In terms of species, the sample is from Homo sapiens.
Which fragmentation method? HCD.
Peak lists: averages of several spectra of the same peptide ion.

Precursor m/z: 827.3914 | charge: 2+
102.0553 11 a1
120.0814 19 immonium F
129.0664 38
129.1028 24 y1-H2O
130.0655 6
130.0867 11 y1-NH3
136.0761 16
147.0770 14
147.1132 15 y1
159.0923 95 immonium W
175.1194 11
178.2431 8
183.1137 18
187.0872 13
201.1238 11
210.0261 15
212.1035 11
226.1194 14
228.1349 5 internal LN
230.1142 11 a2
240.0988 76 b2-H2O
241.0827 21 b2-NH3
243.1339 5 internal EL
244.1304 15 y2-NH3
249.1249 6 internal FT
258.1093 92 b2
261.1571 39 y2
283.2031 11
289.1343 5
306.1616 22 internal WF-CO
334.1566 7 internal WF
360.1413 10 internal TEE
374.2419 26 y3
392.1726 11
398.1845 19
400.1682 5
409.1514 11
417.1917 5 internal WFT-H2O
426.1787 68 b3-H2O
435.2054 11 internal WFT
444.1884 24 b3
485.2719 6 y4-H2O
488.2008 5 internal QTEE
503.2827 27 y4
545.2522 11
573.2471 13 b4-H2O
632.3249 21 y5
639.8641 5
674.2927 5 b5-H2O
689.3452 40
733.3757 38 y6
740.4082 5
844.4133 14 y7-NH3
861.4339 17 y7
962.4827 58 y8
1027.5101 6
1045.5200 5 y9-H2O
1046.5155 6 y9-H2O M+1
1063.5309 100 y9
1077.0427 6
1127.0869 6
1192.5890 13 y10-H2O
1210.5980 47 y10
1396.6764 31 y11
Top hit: EQWFTTQTEELNK
Estimated probability: 99%
Alternatives: nothing close
Mods: none | Explained intensity: 76% | Bond coverage: 11 of 12 | Taxon: Homo sapiens | Order taken from the database: E1-Q2